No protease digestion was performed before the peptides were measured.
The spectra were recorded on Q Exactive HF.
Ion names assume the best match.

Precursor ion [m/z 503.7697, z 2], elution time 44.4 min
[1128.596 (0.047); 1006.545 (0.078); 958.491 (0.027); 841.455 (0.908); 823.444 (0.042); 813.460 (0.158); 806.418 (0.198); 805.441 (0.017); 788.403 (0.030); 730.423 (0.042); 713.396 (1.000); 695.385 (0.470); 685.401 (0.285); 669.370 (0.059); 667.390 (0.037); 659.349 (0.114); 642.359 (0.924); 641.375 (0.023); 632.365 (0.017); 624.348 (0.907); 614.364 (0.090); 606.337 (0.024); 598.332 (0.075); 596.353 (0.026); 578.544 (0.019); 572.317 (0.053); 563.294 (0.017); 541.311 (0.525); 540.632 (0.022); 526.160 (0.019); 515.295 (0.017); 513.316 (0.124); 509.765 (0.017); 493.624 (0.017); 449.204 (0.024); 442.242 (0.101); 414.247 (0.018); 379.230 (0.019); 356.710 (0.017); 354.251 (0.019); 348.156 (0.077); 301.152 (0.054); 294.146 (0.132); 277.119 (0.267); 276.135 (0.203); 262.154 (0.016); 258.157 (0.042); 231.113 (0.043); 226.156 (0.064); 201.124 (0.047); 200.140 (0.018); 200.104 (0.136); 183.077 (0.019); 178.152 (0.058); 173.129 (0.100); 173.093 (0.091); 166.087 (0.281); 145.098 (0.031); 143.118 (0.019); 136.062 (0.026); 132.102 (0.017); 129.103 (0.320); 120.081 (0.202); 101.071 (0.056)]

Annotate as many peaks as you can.
166.087 y1 +F | 294.146 y2 +Q | 258.157 b2 +RT | 442.242 b4 +PS | 541.311 b5 +V | 642.359 b6 +T | 713.396 b7 +A | 841.455 b8 +Q | 276.135 y2-H2O | 277.119 y2-NH3 | 348.156 y3-NH3 | 449.204 y4-NH3 | 262.154 b5-H2O++ | 624.348 b6-H2O | 695.385 b7-H2O | 823.444 b8-H2O | 414.247 a4 | 513.316 a5 | 614.364 a6 | 685.401 a7 | 813.460 a8 | 145.098 internal-TA-CO | 173.093 internal-TA | 173.129 internal-VT-CO | 200.104 internal-AQ | 201.124 internal-VT | 301.152 internal-TAQ | 101.071 imm. Q | 120.081 imm. F

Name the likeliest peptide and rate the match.
RTPSVTAQF
Estimated probability: 99%